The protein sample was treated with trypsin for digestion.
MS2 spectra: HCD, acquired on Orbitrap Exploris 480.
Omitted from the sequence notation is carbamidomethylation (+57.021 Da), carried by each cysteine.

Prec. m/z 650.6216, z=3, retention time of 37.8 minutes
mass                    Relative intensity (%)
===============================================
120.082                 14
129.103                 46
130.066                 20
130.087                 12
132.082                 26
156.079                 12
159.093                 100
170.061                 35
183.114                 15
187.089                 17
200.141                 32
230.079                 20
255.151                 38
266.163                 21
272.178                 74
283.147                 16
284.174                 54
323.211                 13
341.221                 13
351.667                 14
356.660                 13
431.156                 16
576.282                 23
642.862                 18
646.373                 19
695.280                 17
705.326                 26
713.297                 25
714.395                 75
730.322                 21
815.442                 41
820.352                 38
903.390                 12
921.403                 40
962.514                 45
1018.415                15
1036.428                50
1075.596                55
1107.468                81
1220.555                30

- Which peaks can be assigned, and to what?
  y2 (284.174), y4 (576.282), y5 (705.326), y6 (820.352), y7 (921.403), y8 (1036.428), y9 (1107.468), y10 (1220.555), b6 (730.322), y1-H2O (129.103), y1-NH3 (130.087), y2-H2O (266.163), y7-H2O (903.390), y8-H2O (1018.415), b6-NH3 (713.297), a2 (272.178), DN internal (230.079), DNNS internal (431.156), imm W (159.093)

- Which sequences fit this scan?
  WLDNNSLADTDEYEHK
Confidence: 0.99

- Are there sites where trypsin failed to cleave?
  No site was missed.

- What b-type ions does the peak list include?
  b6.

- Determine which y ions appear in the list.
  y2, y4, y5, y6, y7, y8, y9 and y10.